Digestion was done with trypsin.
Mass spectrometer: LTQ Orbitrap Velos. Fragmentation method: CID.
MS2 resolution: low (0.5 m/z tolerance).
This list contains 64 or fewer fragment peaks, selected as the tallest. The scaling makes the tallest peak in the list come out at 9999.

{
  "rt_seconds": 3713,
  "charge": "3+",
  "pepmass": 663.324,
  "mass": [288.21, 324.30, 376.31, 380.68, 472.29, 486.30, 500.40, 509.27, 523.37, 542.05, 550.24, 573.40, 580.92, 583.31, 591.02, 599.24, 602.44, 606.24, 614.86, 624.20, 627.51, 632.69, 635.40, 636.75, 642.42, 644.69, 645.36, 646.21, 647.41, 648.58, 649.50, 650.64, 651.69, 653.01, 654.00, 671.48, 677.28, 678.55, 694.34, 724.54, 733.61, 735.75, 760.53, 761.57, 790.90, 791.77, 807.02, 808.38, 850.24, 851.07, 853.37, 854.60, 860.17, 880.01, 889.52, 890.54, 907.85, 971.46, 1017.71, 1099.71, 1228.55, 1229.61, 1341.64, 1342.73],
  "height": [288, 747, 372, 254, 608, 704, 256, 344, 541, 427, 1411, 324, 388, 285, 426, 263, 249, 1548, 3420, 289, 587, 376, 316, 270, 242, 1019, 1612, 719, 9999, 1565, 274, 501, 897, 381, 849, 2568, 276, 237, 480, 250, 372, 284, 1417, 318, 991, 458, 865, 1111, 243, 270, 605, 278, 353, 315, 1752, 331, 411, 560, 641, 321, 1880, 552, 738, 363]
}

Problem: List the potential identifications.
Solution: YVIM(ox)GNNYQELPDFIR
Probability correct: 0.99
Competing matches: none

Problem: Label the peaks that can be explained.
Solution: y2 = 288.21, y5 2+ = 324.30, b3 = 376.31, b8 2+ = 486.30, y8 2+ = 509.27, b4 = 523.37, y4 or b9 2+ = 550.24, y9 2+ = 591.02, b10-H2O 2+ or b10-NH3 2+ = 606.24, b10 2+ = 614.86, y5 = 647.41, y5 M+1 = 648.58, b11 2+ = 671.48, b6-NH3 = 677.28, b6 = 694.34, y12 2+ = 733.61, y6 = 760.53, y6 M+1 = 761.57, y13 2+ = 807.02, b7 = 808.38, b14 2+ = 851.07, y7 = 889.52, y7 M+1 = 890.54, b8 = 971.46, y8 = 1017.71, b10 = 1228.55, b10 M+1 = 1229.61, b11 = 1341.64, b11 M+1 = 1342.73

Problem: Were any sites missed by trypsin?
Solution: Zero missed sites.

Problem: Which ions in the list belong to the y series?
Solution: y2, y5, y6, y7, y8, y9, y12 and y13.

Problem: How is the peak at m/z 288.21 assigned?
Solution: What appears at m/z 288.21 is y2, namely the last 2 residues (IR), charge 1+.

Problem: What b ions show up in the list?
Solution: b3, b4, b6, b7, b8, b10, b11 and b14.